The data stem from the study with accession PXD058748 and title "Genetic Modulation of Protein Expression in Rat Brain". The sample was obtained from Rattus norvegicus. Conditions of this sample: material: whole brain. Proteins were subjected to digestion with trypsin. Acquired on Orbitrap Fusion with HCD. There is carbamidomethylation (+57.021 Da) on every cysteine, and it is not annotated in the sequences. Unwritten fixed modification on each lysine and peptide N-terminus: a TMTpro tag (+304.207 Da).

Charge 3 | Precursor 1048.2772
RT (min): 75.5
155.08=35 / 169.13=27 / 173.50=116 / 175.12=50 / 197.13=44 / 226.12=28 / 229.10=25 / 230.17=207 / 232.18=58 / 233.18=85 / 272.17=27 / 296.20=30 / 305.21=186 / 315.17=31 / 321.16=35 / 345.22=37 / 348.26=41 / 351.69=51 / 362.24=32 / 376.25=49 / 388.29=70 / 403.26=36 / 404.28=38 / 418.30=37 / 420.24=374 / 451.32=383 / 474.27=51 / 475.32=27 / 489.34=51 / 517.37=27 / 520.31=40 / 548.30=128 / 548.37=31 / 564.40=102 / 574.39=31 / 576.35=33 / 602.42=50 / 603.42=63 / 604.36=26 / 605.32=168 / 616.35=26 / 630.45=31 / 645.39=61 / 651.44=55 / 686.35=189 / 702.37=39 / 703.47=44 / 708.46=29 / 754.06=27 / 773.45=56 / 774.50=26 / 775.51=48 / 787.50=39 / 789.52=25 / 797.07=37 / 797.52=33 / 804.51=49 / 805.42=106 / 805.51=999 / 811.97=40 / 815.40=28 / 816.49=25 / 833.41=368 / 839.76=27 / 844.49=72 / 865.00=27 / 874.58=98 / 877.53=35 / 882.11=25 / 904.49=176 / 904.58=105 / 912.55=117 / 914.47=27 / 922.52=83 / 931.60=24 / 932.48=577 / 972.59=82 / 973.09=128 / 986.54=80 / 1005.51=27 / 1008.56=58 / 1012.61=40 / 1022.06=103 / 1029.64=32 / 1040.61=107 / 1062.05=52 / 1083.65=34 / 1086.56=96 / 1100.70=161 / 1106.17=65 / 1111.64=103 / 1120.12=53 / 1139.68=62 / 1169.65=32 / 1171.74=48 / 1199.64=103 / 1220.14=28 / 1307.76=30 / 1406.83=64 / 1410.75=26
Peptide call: DQGPMVPGLPKDQAPVVPGSLK
Confidence: 99%
PTMs: only the fixed ones | Precursor mass error: +1.8 ppm | Intensity explained: 66% | Source protein: Microtubule-associated protein 6 (Map6, Q63560) | Observed mass: 3141.810 Da | Residues the ladder does not order: P7-G8, P10-K11, P15-V16
What each peak is: GP internal = 155.08, VP-CO internal = 169.13, VP internal = 197.13, PM internal = 229.10, PVV internal = 296.20, tag ion = 305.21, y5²⁺ = 403.26, b1 = 420.24, y1 = 451.32, a2 = 520.31, b2 = 548.30, y2 = 564.40, b3 = 605.32, PKD internal = 645.39, y3 = 651.44, b4 = 702.37, y4 = 708.46, PKDQ internal = 773.45, y5-H2O = 787.50, PGLPK internal = 797.52, a5 = 805.42, y5 = 805.51, b5-H2O = 815.40, b5 = 833.41, PKDQA internal = 844.49, b11²⁺ = 865.00, a6 = 904.49, y6 = 904.58, PGLPKD internal = 912.55, b6-H2O = 914.47, b12²⁺ = 922.52, b6 = 932.48, y13²⁺ = 972.59, y13²⁺ M+1 = 973.09, b13²⁺ = 986.54, b14²⁺ = 1022.06, b8 = 1086.56, y8 = 1100.70, y16²⁺ = 1106.17, b16²⁺ = 1120.12, b17²⁺ = 1169.65, y9 = 1171.74, b9 = 1199.64